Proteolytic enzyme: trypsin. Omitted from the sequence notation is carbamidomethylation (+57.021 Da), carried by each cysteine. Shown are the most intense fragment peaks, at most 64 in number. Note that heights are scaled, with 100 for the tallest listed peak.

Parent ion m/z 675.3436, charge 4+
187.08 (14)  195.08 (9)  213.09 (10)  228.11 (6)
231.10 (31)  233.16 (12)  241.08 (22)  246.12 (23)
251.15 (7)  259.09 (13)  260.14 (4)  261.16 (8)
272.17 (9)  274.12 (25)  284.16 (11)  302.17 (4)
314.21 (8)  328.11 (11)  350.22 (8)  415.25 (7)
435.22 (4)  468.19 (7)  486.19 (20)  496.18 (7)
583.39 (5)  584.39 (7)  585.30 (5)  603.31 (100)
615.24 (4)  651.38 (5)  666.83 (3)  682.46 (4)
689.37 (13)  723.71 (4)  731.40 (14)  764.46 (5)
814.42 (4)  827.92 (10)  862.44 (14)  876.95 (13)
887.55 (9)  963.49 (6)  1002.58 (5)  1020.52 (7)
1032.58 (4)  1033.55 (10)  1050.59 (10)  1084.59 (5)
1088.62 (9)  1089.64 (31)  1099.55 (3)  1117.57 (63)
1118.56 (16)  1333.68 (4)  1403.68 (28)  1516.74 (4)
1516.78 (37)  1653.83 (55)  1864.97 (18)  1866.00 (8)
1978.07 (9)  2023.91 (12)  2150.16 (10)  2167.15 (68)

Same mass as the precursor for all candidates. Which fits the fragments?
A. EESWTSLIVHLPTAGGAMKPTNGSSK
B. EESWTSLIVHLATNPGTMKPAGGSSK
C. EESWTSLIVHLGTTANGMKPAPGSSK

The answer is B.

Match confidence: 0.99
Fragment matches: 231.10 [a(2)] | 241.08 [b(2)-H2O] | 246.12 [internal-SW-CO] | 251.15 [internal-HL] | 259.09 [b(2)] | 260.14 [internal-MK] | 274.12 [internal-SW] | 284.16 [internal-TSL-H2O] | 302.17 [internal-TSL] | 314.21 [internal-SLI] | 328.11 [b(3)-H2O] | 350.22 [internal-IVH] | 415.25 [internal-TSLI] | 435.22 [y(5)] | 585.30 [y(7)-H2O] | 603.31 [y(7)] | 615.24 [b(5)-H2O] | 666.83 [y(14)++] | 689.37 [y(21)+++] | 731.40 [y(8)] | 862.44 [y(9)] | 876.95 [y(18)++] | 963.49 [y(10)] | 1020.52 [y(11)] | 1033.55 [y(21)++] | 1099.55 [y(12)-H2O] | 1117.57 [y(12)] | 1403.68 [y(15)] | 1516.78 [y(16)] | 1653.83 [y(17)] | 1866.00 [y(19)] | 2150.16 [y(22)-NH3] | 2167.15 [y(22)]